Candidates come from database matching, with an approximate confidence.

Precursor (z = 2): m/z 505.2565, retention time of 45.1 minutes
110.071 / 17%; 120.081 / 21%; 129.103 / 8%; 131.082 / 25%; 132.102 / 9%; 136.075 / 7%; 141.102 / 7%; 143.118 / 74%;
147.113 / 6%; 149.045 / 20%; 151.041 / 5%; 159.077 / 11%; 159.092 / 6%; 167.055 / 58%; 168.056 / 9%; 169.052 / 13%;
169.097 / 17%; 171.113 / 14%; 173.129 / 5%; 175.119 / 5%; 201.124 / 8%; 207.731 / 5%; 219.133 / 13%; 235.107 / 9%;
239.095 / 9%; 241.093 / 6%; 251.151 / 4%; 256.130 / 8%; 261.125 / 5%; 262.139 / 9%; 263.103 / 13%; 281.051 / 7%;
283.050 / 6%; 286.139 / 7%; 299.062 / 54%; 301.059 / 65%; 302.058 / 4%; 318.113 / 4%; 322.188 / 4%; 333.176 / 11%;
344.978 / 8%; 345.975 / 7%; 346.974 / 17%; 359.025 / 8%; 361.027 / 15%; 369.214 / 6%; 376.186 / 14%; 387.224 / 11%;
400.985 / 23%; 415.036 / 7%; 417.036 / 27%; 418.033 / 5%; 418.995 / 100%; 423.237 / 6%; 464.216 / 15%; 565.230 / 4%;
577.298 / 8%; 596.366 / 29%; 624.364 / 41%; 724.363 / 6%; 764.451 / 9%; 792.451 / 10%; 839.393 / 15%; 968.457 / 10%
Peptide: GIDFLMADK
Confidence in the match: highly likely, 95%
Modifications: none; Chemical formula: C45H72N10O14S; Explained intensity: 20%; Backbone bonds with an ion: 7 of 8; Peptide ends: one end was not made by the enzyme
Assignments: 143.12 -> a2, 120.08 -> immonium F, 464.22 -> y4, 839.39 -> y7, 171.11 -> b2, 333.18 -> y3, 262.14 -> y2, 129.10 -> y1-H2O, 577.30 -> y5, 286.14 -> b3, 724.36 -> y6, 147.11 -> y1

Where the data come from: Enzyme used for proteolysis: trypsin. Acquisition details: instrument Q Exactive, fragmentation HCD.